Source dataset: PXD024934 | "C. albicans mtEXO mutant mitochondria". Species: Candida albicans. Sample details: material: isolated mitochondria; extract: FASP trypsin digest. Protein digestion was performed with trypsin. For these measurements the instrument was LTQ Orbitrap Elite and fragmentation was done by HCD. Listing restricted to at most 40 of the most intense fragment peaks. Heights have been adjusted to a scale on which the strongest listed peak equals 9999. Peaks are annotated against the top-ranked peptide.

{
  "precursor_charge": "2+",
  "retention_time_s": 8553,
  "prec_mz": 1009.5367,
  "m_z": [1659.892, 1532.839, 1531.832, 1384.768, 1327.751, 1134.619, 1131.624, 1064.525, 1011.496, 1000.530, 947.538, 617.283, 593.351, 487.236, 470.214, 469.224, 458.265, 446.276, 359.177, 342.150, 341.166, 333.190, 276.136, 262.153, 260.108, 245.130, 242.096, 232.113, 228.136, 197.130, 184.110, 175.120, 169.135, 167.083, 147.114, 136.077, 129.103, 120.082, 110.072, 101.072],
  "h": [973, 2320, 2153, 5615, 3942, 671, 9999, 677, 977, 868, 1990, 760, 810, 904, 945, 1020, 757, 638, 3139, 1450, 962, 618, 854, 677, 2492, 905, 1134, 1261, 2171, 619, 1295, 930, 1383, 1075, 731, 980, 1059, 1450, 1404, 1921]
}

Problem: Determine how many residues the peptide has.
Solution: Residues: 19.

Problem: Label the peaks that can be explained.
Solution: 175.120: y1, 262.153: y2, 333.190: y3, 446.276: y4, 947.538: y9, 1131.624: y11, 1327.751: y13, 1384.768: y14, 1531.832: y15, 1659.892: y16, 260.108: b2, 359.177: b3, 487.236: b4, 242.096: b2-H2O, 341.166: b3-H2O, 342.150: b3-NH3, 469.224: b4-H2O, 470.214: b4-NH3, 617.283: b5-NH3, 101.072: a1, 232.113: a2, 1000.530: p-H2O²⁺, 169.135: int(PV-CO), 197.130: int(PV), 228.136: int(VQ), 276.136: int(QF), 120.082: imm. F, 1532.839: y15 13C

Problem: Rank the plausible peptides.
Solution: QMVQFGPVPSPGSIFLASR - firm

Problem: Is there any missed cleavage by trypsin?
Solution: No missed cleavages.

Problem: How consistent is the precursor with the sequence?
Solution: Error +6.6 ppm vs. calculated m/z 1009.5300.